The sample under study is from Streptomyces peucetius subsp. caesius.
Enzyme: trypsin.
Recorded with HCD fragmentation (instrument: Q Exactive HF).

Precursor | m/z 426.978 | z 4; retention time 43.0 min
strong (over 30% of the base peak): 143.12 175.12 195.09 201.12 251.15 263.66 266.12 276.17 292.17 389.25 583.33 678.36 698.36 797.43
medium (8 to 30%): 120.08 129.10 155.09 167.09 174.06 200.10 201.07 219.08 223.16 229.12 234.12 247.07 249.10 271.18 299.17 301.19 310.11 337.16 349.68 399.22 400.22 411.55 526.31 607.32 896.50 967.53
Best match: MDLLHQAVVDGHITR (near certain)
Mods: none; Molecular formula: C73H121N23O22S; Monoisotopic mass: 1703.8777 Da; Backbone bonds with an ion: 11 of 14; Precursor neutral mass: 1703.883 Da; Residues the ladder does not order: M1-D2, H5-Q6
Labelled peaks: 167.09 (int(GH-CO)), 175.12 (y1), 195.09 (int(GH)), 200.10 (int(QA)), 201.12 (int(DL-CO)), 219.08 (a2), 223.16 (int(LH-CO)), 229.12 (int(DL)), 247.07 (b2), 251.15 (int(LH)), 263.66 (y4++), 266.12 (int(HQ)), 276.17 (y2), 292.17 (y5++), 299.17 (int(QAV)), 310.11 (int(DGH)), 337.16 (int(HQA)), 349.68 (y6++), 389.25 (y3), 399.22 (y7++), 411.55 (y11+++), 526.31 (y4), 583.33 (y5), 698.36 (y6), 797.43 (y7), 896.50 (y8), 967.53 (y9)